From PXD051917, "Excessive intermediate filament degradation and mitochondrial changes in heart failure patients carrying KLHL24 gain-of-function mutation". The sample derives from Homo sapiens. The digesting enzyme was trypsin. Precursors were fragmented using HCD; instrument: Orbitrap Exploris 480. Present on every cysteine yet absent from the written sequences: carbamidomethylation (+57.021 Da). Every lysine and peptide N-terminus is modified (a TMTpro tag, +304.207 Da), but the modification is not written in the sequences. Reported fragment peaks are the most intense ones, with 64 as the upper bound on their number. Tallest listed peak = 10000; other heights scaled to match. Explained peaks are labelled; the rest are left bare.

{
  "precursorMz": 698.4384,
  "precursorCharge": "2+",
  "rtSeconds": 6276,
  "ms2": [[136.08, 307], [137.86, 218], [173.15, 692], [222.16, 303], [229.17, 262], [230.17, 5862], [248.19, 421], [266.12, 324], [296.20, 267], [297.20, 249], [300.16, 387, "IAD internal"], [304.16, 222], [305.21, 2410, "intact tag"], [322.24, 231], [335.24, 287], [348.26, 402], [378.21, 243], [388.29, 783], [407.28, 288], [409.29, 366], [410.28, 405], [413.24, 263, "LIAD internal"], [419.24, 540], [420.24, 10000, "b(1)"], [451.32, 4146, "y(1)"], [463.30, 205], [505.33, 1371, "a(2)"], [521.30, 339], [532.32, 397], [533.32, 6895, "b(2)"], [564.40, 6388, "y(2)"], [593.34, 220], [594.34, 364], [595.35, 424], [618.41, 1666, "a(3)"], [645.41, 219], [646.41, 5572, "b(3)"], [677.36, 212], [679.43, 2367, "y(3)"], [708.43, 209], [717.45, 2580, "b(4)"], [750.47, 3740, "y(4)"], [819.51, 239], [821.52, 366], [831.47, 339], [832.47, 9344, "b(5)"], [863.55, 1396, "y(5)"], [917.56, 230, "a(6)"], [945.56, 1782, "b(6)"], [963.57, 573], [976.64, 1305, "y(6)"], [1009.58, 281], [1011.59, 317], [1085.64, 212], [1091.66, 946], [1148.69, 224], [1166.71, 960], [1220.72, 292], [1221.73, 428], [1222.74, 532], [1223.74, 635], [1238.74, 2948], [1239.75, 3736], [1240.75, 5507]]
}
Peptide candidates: {"DLIADLK": 0.99}
Mods: only the fixed ones
Chemical formula: C51[13C]14H112N10[15N]4O18
Calculated mass: 1394.8630 Da
Precursor error: -0.5 ppm
Matched intensity: 65%
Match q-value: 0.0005
Protein: Annexin A6 (ANXA6, P08133)
Position in protein: 69-75
Order not fixed by the main ion series: none